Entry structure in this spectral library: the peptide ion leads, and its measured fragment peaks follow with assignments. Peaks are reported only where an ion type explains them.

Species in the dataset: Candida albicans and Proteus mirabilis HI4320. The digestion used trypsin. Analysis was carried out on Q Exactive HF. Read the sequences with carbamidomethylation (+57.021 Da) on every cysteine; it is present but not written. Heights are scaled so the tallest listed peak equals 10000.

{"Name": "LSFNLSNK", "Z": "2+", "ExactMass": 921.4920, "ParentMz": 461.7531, "Mz": [120.081, 129.102, 130.086, 147.113, 173.129, 183.112, 201.124, 261.156, 330.180, 348.188, 349.150, 575.316, 722.385, 809.415], "RelativeIntensity": [10000, 6001, 1748, 3303, 2986, 626, 1697, 2484, 603, 3799, 1714, 1611, 1392, 1418], "annotation": ["imm F", "y1-18", "y1-17", "y1", "a2", "b2-18", "b2", "y2", "b3-18", "b3", "internal SFN", "b5", "y6", "y7"]}
Posterior probability: 0.99

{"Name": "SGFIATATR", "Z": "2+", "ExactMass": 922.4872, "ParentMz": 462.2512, "Mz": [120.081, 145.061, 145.097, 155.081, 157.133, 158.093, 173.092, 175.119, 177.102, 185.128, 205.098, 233.165, 259.141, 261.159, 276.167, 292.130, 330.177, 347.205, 431.228, 448.252, 458.245, 501.277, 502.268, 519.289, 614.362, 632.374, 779.445], "RelativeIntensity": [10000, 280, 158, 199, 173, 648, 373, 1858, 216, 191, 141, 799, 793, 142, 168, 1057, 337, 263, 219, 1494, 152, 387, 244, 4666, 197, 1738, 196], "annotation": ["imm F", "b2", "internal AT-28", "internal AT-18", "internal IA-28", "y1-17", "internal AT", "y1", "internal GF-28", "internal IA", "internal GF", "internal FI-28", "y2-17", "internal FI", "y2", "b3", "y3-17", "y3", "y4-17", "y4", "b5-18", "y5-18", "y5-17", "y5", "y6-18", "y6", "y7"]}
Posterior probability: 0.99

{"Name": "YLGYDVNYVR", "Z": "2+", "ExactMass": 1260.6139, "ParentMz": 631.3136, "Mz": [136.076, 158.092, 175.119, 193.097, 214.119, 221.092, 235.144, 249.159, 250.116, 257.161, 263.139, 274.186, 277.154, 278.113, 329.146, 334.176, 336.120, 377.183, 420.225, 435.187, 437.249, 492.210, 534.268, 551.291, 650.362, 748.362, 765.388, 928.455, 968.447, 985.473, 1098.560], "RelativeIntensity": [10000, 249, 1194, 434, 225, 175, 121, 4077, 159, 239, 118, 173, 623, 123, 259, 371, 500, 240, 263, 134, 229, 180, 323, 643, 1917, 119, 1085, 432, 150, 3779, 345], "annotation": ["imm Y", "y1-17", "y1", "internal GY-28", "internal VN", "internal GY", "internal YV-28", "a2", "internal NY-28", "y2-17", "internal YV", "y2", "b2", "internal NY", "internal DVN", "b3", "internal GYD", "internal VNY", "y3-17", "internal GYDV", "y3", "internal YDVN", "y4-17", "y4", "y5", "y6-17", "y6", "y7", "y8-17", "y8", "y9"]}
Posterior probability: 0.99

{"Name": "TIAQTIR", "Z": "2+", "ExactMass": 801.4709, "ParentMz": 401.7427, "Mz": [157.110, 158.093, 175.119, 187.144, 215.139, 271.175, 283.141, 288.203, 301.149, 372.224, 389.249, 500.287, 517.311, 588.346], "RelativeIntensity": [569, 807, 4204, 10000, 947, 691, 656, 406, 732, 794, 979, 655, 996, 6931], "annotation": ["y1-18", "y1-17", "y1", "a2", "b2", "y2-17", "internal AQT-18", "y2", "internal AQT", "y3-17", "y3", "y4-17", "y4", "y5"]}
Posterior probability: 0.98

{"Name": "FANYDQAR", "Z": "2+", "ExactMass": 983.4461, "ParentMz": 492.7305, "Mz": [120.081, 136.076, 158.093, 175.119, 186.088, 191.118, 219.112, 244.093, 246.156, 250.118, 278.115, 357.187, 374.214, 393.142, 407.154, 472.211, 489.243, 652.307, 749.319, 766.346, 820.356, 837.380], "RelativeIntensity": [10000, 693, 594, 2388, 106, 1985, 648, 150, 193, 409, 243, 292, 1737, 133, 152, 159, 848, 857, 450, 1464, 181, 861], "annotation": ["imm F", "imm Y", "y1-17", "y1", "internal AN", "a2", "b2", "internal DQ", "y2", "internal NY-28", "internal NY", "y3-17", "y3", "internal NYD", "internal YDQ", "y4-17", "y4", "y5", "y6-17", "y6", "y7-17", "y7"]}
Posterior probability: 0.99